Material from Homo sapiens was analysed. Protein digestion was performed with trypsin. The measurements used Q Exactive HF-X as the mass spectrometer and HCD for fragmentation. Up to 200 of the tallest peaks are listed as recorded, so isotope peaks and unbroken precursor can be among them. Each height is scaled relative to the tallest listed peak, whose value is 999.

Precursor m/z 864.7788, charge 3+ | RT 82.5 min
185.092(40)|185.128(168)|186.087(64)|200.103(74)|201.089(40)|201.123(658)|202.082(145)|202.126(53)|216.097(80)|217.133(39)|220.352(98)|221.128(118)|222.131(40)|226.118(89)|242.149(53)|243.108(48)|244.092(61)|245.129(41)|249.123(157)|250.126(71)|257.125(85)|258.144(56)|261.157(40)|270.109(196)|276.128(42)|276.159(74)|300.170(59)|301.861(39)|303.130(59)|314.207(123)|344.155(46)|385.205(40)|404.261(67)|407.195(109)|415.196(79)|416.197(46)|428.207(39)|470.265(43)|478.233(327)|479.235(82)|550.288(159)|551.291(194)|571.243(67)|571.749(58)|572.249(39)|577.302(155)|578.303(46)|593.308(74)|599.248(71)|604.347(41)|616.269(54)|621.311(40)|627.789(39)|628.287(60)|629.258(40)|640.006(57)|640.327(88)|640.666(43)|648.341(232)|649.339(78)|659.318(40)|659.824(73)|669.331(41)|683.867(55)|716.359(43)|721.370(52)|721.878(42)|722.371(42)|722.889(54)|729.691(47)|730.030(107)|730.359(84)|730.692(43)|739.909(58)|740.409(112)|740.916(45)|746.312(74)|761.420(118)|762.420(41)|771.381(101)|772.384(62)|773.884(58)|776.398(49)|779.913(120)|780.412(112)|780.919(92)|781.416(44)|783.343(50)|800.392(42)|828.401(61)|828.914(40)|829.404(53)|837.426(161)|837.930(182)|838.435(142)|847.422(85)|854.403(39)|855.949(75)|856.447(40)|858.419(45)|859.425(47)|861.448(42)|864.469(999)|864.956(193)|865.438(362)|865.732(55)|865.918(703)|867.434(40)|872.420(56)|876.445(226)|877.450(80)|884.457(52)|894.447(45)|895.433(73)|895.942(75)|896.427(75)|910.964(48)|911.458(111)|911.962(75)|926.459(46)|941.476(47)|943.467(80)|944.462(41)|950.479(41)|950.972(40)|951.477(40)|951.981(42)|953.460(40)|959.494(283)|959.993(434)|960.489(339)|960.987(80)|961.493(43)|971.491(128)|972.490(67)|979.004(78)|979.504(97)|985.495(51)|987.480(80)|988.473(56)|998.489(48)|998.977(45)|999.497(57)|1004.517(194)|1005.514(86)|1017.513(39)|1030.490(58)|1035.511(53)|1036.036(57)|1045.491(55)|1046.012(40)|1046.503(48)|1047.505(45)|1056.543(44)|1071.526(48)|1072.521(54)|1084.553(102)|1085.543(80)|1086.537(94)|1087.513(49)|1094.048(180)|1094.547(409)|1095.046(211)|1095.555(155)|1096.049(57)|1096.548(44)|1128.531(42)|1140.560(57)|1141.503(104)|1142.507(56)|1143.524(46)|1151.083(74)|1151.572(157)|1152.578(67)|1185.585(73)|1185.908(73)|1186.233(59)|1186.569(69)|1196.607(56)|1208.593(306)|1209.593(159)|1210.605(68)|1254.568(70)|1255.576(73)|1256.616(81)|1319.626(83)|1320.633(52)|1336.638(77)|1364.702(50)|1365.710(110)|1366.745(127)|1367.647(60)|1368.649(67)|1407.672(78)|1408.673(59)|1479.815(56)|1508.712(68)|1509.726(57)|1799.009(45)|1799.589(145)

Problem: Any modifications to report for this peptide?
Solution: No, none to report.

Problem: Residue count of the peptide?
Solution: It has 23 residues.

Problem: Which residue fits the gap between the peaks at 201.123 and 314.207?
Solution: Subtraction gives 113.084, which matches the residue mass of leucine or isoleucine (L/I) (113.084).

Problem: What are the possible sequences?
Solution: TVIWDKNNITAQGFQDIAVAMEK
Confidence: high

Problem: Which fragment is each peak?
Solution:
  201.123 b2
  202.126 b2 M+1
  242.149 internal AVA
  257.125 internal AQG
  258.144 y2-H2O
  276.159 y2
  314.207 b3
  407.195 y3
  415.196 internal IWD
  416.197 internal IWD M+1
  478.233 y4
  479.235 y4 M+1
  577.302 y5
  578.303 y5 M+1
  593.308 b10²⁺
  648.341 y6
  649.339 y6 M+1
  659.824 y12-H2O²⁺
  683.867 b12-H2O²⁺
  721.370 b13²⁺
  721.878 b13²⁺ M+1
  761.420 y7
  762.420 y7 M+1
  858.419 y8-H2O
  859.425 y8-NH3
  876.445 y8
  877.450 y8 M+1
  971.491 b8
  972.490 b8 M+1
  987.480 y9-NH3
  999.497 b18-H2O²⁺
  1004.517 y9
  1005.514 y9 M+1
  1084.553 b20-H2O²⁺
  1151.572 y10
  1152.578 y10 M+1
  1196.607 y21²⁺
  1208.593 y11
  1209.593 y11 M+1
  1210.605 y11 M+2
  1319.626 y12-NH3
  1320.633 y12-NH3 M+1
  1336.638 y12
  1407.672 y13
  1408.673 y13 M+1
  1508.712 y14
  1509.726 y14 M+1